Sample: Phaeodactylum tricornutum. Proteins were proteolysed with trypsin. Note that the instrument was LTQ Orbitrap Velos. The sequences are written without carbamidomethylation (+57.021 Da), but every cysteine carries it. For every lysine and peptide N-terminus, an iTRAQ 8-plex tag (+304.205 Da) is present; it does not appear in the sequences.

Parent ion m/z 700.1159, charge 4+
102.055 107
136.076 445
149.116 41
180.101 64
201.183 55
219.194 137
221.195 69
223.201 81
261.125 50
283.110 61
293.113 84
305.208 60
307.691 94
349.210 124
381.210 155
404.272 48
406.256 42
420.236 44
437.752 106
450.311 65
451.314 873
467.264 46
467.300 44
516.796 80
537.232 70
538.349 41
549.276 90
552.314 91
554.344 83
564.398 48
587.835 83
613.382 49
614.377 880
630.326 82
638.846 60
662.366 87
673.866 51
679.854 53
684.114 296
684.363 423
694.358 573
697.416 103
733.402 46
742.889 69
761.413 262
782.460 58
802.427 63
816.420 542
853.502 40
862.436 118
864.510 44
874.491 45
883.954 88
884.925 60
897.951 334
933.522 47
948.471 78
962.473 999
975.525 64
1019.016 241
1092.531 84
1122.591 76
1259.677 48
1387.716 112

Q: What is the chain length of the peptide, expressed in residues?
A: A total of 17 residues.

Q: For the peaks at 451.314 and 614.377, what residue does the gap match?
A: Subtraction gives 163.063, which matches the residue mass of tyrosine (Y) (163.063).

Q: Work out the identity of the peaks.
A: 102.055 E immonium; 136.076 Y immonium; 261.125 int LM[+15.9949]; 293.113 int YE; 307.691 y2^2; 349.210 y3-CH4SO^2; 381.210 y3^2; 420.236 b1; 437.752 y4^2; 451.314 y1; 537.232 int PFYE; 549.276 b2; 614.377 y2; 630.326 b8^2; 662.366 b3; 684.114 precursor-CH4SO^4; 684.363 precursor-CH4SO^4+i; 694.358 b9^2; 697.416 y3-CH4SO; 733.402 b4; 742.889 b10^2; 761.413 y3; 816.420 b11^2; 862.436 b5; 874.491 y4; 897.951 b12^2; 962.473 b13^2; 975.525 b6; 1019.016 b14^2; 1092.531 b15^2; 1122.591 b7; 1259.677 b8; 1387.716 b9

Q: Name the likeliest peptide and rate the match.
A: DEIAEIFHQPFYELM[+15.9949]YK
Probability: 99%
Not ruled out: -

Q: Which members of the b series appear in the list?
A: b1, b2, b3, b4, b5, b6, b7, b8, b9, b10, b11, b12, b13, b14 and b15.

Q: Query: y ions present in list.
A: y1, y2, y3 and y4.

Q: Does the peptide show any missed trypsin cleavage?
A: There are none.